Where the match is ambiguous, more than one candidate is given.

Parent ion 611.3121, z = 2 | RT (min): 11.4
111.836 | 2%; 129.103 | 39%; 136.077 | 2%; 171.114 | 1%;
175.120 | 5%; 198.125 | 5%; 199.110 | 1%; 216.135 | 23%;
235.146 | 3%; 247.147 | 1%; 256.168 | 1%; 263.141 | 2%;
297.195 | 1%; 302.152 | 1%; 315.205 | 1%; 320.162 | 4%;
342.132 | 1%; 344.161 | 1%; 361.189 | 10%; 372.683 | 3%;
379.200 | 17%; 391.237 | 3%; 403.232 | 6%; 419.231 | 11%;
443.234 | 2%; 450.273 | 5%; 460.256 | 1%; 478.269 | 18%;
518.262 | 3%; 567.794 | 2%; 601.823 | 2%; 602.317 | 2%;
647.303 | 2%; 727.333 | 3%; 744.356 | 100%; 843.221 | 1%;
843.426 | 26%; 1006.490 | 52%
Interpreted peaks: 175.120 y1 +R; 403.232 y3 +VE; 518.262 y4 +D; 647.303 y5 +E; 744.356 y6 +P; 372.683 y6^2; 843.426 y7 +V; 1006.490 y8 +Y; 567.794 y9^2 +K; 216.135 b2 +SK; 379.200 b3 +Y; 478.269 b4 +V; 727.333 y6-NH3; 198.125 b2-H2O; 199.110 b2-NH3; 361.189 b3-H2O; 460.256 b4-H2O; 450.273 a4; 235.146 YV-CO internal; 263.141 YV internal; 342.132 PED internal; 391.237 KYV internal; 136.077 imm. Y
Best candidate: SKYVPEDVER (high, 99%)
Elemental formula: C53H84N14O19
Mass error: +4.9 ppm
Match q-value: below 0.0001
Protein: Leucine--tRNA ligase (leuS, A0A4P6HP58)
Neutral mass: 1220.610 Da
Order not shown by the fragments: V8-E9

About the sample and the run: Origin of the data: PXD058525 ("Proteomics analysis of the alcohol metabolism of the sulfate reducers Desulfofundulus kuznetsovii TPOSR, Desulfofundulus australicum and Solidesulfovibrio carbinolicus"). Label-free proteomics of sulfate-reducing bacteria grown on different alcohols as electron donors, with lactate as a non-alcohol control, to identify the alcohol dehydrogenases and aldehyde oxidoreductases used. Desulfofundulus kuznetsovii TPOSR was grown on methanol, ethanol, propanediols, butanol, pentanol and heptanol, with and without cobalt and vitamin B12. Desulfofundulus australicum and Solidesulfovibrio carbinolicus were grown on methanol, ethanol and lactate, in biological triplicates. The sample: material: cells; genotype: wild type; treatment: electron donor: ethanol; dose: 20 mM; medium: sulfate basal medium with cobalt and vitamin B12; time: mid-exponential phase. Protease for the digest: trypsin. Fragmentation by HCD; spectra measured on Orbitrap Exploris 480.